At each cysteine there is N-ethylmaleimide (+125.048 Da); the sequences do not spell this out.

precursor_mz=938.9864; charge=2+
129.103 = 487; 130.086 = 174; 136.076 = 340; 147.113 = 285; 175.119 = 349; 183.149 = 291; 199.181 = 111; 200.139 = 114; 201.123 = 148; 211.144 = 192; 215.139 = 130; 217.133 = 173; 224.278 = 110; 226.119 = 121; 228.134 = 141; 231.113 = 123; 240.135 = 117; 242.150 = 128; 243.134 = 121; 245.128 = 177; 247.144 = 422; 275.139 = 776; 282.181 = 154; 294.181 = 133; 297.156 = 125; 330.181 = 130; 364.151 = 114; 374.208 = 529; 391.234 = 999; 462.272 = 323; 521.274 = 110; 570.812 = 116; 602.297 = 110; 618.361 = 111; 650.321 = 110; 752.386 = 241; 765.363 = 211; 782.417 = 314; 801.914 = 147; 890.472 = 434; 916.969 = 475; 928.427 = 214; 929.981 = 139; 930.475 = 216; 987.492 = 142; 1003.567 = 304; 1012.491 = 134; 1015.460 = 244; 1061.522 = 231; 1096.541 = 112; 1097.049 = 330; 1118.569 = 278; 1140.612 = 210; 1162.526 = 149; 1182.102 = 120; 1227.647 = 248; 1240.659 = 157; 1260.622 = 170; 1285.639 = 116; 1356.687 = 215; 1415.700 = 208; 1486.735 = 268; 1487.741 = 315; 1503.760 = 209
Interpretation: (+26)-TFVFESHLNASGVAPFK (prob. 0.85)
Modified residues: an acetaldehyde adduct on the N-terminus | Bonds covered: 12 of 16 | Protein: TEP1-F (Tep4, M9PDR0) | Precursor neutral mass: 1875.958 Da | Residues whose order the peaks leave open: T1-F2, N9-S11, G12-V13
Matched peaks: [(147.113, "y1"), (294.181, "y2"), (391.234, "y3"), (462.272, "y4"), (618.361, "y6"), (890.472, "y9"), (1003.567, "y10"), (1140.612, "y11"), (570.812, "y11(2+)"), (1227.647, "y12"), (1356.687, "y13"), (1503.760, "y14"), (752.386, "y14(2+)"), (801.914, "y15(2+)"), (275.139, "b2"), (374.208, "b3"), (521.274, "b4"), (650.321, "b5"), (987.492, "b8"), (1415.700, "b13"), (1486.735, "b14"), (129.103, "y1-H2O"), (130.086, "y1-NH3"), (247.144, "a2"), (929.981, "parent-H2O(2+)"), (930.475, "parent-NH3(2+)"), (200.139, "int(LN-CO)"), (217.133, "int(PF-CO)"), (228.134, "int(LN)"), (245.128, "int(PF)"), (364.151, "int(FES)"), (1487.741, "b14 M+1")]

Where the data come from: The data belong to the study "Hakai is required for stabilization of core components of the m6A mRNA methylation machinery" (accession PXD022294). The sample was obtained from Drosophila melanogaster. Sample details: strain: S2R+; material: cells; genotype: control knockdown (lacZ dsRNA). The protein sample was treated with trypsin for digestion. How were the spectra acquired? On Q Exactive Plus, using HCD.